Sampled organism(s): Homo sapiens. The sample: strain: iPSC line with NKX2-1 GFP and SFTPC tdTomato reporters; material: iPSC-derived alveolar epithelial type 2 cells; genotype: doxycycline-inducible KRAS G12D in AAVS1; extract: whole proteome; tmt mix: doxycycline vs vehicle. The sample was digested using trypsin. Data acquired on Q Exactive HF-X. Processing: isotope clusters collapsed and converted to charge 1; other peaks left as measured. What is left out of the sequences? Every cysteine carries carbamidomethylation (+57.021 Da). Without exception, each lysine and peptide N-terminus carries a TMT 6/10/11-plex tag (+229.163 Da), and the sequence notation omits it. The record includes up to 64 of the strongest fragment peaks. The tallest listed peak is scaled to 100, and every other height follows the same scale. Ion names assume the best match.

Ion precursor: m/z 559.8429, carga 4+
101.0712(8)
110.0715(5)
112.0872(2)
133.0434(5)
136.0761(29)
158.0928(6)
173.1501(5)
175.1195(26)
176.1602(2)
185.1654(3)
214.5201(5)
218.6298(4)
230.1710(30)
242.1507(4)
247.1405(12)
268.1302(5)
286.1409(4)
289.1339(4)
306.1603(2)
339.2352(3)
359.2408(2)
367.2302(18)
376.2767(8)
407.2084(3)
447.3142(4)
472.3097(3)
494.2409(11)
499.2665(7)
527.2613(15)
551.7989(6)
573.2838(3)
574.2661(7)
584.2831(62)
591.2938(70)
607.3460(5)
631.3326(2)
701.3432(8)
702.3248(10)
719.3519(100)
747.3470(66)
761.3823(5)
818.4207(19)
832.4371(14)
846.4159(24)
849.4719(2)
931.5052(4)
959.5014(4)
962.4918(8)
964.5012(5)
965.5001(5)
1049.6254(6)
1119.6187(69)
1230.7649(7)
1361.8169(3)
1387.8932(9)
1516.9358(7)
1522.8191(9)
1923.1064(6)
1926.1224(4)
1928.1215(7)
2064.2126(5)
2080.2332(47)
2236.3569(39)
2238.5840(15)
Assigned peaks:
376.28,y1
447.31,y2
607.35,y3
849.47,y5
964.50,y6
1387.89,b6
1516.94,b7
2236.36,parent
101.07,immonium Q
133.04,immonium C(cam)
230.17,cleaved tag
965.50,y6 isotope
Putative IDs:
#1 TKVQKDEICAK - highly likely
Elemental formula: C87[13C]16H178N20[15N]4O27S | Calculated mass: 2235.3432 Da | Mass error: -0.3 ppm | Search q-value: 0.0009 | Protein: Probable helicase senataxin (SETX, Q7Z333) | Order taken from the database: T1-K5